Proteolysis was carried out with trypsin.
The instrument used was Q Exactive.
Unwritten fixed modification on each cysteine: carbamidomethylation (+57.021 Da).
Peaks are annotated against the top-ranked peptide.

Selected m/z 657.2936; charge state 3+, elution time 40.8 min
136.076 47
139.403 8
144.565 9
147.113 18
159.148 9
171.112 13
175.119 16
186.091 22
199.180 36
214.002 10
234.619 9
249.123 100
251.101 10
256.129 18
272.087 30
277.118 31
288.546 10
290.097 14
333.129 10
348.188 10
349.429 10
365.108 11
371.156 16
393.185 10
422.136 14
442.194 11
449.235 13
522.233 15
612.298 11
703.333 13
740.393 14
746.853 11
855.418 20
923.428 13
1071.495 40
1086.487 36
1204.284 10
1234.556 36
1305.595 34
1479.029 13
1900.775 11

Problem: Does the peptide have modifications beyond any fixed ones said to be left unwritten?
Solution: Negative.

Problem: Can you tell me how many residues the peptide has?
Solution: Peptide length = 17 residues.

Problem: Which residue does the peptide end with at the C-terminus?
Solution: It is lysine (K).

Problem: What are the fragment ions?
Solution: 147.113 y1 +K; 348.188 y3 +SN; 449.235 y4 +T; 612.298 y5 +Y; 740.393 y6 +K; 855.418 y7 +D; 1071.495 y9 +SE; 1234.556 y10 +Y; 1305.595 y11 +A; 277.118 b2 +FE; 249.123 a2; 171.112 int. VA; 251.101 int. YS; 272.087 int. DSS-H2O; 290.097 int. DSS; 136.076 Imm-Y

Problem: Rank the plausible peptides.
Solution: FEDSSVAYSEDKYTSNK
Assignment confidence: confident
Close rivals: none close

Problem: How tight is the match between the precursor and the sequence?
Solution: The error is 0.0 ppm, given a calculated m/z of 657.2936.

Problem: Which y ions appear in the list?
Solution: y1, y3, y4, y5, y6, y7, y9, y10 and y11.

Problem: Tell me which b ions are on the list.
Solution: b2.